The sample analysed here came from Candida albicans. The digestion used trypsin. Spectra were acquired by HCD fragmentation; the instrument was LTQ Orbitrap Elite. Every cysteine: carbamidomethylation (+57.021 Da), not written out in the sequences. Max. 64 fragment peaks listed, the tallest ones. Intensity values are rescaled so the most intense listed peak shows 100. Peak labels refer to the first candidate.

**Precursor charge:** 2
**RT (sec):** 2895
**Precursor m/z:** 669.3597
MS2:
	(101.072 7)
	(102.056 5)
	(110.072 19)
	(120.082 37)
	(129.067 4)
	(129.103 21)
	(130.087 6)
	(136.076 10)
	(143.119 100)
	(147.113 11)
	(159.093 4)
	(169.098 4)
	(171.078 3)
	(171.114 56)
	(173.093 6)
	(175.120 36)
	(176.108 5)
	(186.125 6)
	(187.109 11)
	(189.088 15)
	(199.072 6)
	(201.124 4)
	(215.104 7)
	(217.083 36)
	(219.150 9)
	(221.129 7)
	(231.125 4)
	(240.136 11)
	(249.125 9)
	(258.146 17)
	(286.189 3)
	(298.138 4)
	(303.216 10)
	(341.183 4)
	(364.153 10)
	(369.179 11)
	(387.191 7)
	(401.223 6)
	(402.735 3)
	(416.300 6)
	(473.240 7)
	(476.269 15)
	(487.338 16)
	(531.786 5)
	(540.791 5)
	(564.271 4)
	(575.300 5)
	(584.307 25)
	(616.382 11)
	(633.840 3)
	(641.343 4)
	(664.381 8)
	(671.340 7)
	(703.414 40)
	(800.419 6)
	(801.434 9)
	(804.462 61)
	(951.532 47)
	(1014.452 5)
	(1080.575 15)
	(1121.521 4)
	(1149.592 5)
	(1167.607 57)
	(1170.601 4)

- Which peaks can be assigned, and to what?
  175.120 [y1+] | 303.216 [y2+] | 416.300 [y3+] | 487.338 [y4+] | 616.382 [y5+] | 703.414 [y6+] | 804.462 [y7+] | 402.735 [y7++] | 951.532 [y8+] | 476.269 [y8++] | 1080.575 [y9+] | 540.791 [y9++] | 1167.607 [y10+] | 584.307 [y10++] | 633.840 [y11++] | 171.114 [b2+] | 258.146 [b3+] | 387.191 [b4+] | 286.189 [y2-NH3+] | 531.786 [y9-H2O++] | 1149.592 [y10-H2O+] | 575.300 [y10-H2O++] | 240.136 [b3-H2O+] | 369.179 [b4-H2O+] | 143.119 [a2+] | 169.098 [VS-H2O internal] | 171.078 [TS-H2O internal] | 187.109 [VS internal] | 189.088 [TS internal] | 199.072 [SE-H2O internal] | 217.083 [SE internal] | 221.129 [FT-CO internal] | 249.125 [FT internal] | 364.153 [SEF internal] | 102.056 [imm E] | 120.082 [imm F]

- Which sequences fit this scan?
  {"AVSEFTSEAIKR": 0.99}

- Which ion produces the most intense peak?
  For m/z 143.119, the assignment is a2+: the first 2 residues (AV), charge 1+, minus CO.